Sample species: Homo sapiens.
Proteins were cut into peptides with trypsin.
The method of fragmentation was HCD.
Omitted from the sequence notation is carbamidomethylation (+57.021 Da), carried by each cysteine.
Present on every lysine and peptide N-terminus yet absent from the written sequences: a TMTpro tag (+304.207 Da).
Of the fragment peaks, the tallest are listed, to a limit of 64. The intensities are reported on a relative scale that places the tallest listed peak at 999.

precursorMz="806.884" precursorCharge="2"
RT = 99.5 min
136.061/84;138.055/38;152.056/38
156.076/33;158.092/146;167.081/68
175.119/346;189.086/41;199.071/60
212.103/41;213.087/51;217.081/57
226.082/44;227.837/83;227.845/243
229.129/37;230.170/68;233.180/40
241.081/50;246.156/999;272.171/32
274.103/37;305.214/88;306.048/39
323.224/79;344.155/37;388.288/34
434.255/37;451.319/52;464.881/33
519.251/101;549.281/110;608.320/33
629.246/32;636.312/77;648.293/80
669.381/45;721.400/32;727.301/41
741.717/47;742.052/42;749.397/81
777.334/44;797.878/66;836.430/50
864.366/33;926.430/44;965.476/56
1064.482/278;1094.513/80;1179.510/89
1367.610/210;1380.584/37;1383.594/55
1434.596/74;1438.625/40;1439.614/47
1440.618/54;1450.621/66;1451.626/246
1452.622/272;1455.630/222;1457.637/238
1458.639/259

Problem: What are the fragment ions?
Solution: y1-NH3 at 158.092, y1 at 175.119, int SE-CO at 189.086, int SE-H2O at 199.071, int SE at 217.081, y2-NH3 at 229.129, y2 at 246.156, int SAD at 274.103, intact tag at 305.214, y3-NH3 at 344.155, b1 at 434.255, y5 at 519.251, b2 at 549.281, a3 at 608.320, b3 at 636.312, y6 at 648.293, a4 at 721.400, b4 at 749.397, y7 at 777.334, precursor-H2O²⁺ at 797.878, b5 at 836.430, y8 at 864.366, b6 at 965.476, y10 at 1064.482, b7 at 1094.513, y11 at 1179.510, b10 at 1367.610

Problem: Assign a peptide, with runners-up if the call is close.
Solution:
1. EDSLSEESADAR: firm, 99%

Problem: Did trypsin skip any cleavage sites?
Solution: No site was missed.

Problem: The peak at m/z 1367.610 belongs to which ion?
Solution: The peak at m/z 1367.610 is b10: the first 10 residues (EDSLSEESAD), charge 1+.

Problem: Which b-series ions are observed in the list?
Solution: b1, b2, b3, b4, b5, b6, b7 and b10.